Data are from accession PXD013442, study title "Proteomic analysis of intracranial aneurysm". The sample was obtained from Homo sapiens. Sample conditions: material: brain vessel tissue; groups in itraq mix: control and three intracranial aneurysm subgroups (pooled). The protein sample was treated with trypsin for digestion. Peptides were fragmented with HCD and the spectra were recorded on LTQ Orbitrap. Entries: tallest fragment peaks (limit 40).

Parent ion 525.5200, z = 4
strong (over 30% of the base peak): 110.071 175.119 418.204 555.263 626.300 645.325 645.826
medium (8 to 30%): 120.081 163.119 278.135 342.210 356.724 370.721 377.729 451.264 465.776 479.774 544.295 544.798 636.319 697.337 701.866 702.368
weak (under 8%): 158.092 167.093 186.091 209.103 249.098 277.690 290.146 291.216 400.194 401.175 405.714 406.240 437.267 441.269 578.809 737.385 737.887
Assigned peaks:
175.119	y1
290.146	y2
418.204	y3
555.263	y4
278.135	y4^2
626.300	y5
697.337	y6
405.714	y7^2
370.721	b3^2
406.240	b4^2
479.774	b5^2
544.295	b6^2
645.325	b8^2
701.866	b9^2
737.385	b10^2
158.092	y1-NH3
400.194	y3-H2O
401.175	y3-NH3
578.809	b7-H2O^2
636.319	b8-H2O^2
209.103	internal AH
110.071	imm H
120.081	imm F
544.798	b6^2 13C
645.826	b8^2 13C
702.368	b9^2 13C
737.887	b10^2 13C
Candidates:
1. (+144.10)-K(+144.10)H(+57.02)EAFESDLAAHQDR (0.35)
2. (+144.10)-K(+144.10)HE(+57.02)AFESDLAAHQDR (0.25)
3. (+144.10)-K(+144.10)HEAFE(+57.02)SDLAAHQDR (0.10)
Too few site-determining ions to place the modification firmly.